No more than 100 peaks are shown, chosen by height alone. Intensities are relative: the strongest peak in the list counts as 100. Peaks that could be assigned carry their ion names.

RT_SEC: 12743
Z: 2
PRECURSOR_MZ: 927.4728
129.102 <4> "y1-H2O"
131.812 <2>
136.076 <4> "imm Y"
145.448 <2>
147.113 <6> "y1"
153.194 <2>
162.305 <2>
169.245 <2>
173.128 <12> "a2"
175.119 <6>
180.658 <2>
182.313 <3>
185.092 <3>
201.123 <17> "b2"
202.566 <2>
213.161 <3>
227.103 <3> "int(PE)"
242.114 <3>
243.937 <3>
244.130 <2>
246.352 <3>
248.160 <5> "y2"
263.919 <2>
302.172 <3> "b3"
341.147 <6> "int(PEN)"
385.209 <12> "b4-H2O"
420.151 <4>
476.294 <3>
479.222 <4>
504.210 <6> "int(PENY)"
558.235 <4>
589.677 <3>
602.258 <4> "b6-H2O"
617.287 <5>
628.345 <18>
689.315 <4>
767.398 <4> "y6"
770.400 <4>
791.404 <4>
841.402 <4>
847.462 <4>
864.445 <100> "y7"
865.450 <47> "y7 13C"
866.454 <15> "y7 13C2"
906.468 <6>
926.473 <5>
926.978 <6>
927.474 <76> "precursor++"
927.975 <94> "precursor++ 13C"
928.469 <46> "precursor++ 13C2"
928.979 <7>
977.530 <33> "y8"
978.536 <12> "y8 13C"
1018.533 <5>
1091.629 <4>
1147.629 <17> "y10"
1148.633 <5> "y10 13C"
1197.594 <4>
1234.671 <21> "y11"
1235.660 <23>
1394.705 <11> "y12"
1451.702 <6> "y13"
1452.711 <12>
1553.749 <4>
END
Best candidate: SLTTGC[Carbamidomethyl]SGLLPENYITK (high, 99%)
Modified residues: carbamidomethylation on C6
Molecular formula: C80H132N20O28S
Calculated monoisotopic mass: 1852.9241 Da
Explained intensity: 76%
Backbone bonds with an ion: 11 of 16
From protein: Ubiquitin-associated and SH3 domain-containing protein B (UBASH3B, Q8TF42)
Protein positions: 300-316
Organism: Homo sapiens
Measured neutral mass: 1852.931 Da
Stretches of unproven order: S1-L2, G8-L9, E12-I15

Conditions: The sample derives from Homo sapiens. Fragmented using HCD.